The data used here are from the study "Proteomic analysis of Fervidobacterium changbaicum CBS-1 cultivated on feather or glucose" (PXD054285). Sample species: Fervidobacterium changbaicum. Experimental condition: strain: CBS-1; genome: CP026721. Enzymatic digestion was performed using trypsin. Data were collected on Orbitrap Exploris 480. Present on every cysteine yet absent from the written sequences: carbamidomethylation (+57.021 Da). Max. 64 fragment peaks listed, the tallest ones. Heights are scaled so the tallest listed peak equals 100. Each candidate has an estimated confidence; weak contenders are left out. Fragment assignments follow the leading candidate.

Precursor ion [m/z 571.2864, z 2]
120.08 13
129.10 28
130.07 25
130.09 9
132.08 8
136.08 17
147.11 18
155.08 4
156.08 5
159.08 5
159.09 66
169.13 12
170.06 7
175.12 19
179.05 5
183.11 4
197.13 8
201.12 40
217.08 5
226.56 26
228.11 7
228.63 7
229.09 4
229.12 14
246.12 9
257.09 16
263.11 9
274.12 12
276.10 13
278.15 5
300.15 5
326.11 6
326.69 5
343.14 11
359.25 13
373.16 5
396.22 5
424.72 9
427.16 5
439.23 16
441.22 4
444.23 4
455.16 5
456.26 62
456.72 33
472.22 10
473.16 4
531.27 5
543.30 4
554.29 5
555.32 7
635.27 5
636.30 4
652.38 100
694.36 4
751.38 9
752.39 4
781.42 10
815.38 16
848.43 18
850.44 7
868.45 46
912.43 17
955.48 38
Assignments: 175.12 -> y1, 456.26 -> y4, 555.32 -> y5, 652.38 -> y6, 326.69 -> y6 2+, 781.42 -> y7, 868.45 -> y8, 955.48 -> y9, 274.12 -> b2, 439.23 -> y4-NH3, 850.44 -> y8-H2O, 343.14 -> b3-H2O, 246.12 -> a2, 169.13 -> int PV-CO, 197.13 -> int PV, 217.08 -> int SE, 159.09 -> Imm-W
Match: WSSEPVPPSR (prob. 99%)
Formula: C51H76N14O16; Calculated mass: 1140.5564 Da; Precursor mass error: +1.6 ppm; Matched intensity: 47%; Precursor neutral mass: 1140.558 Da; Stretches of unproven order: P7-S9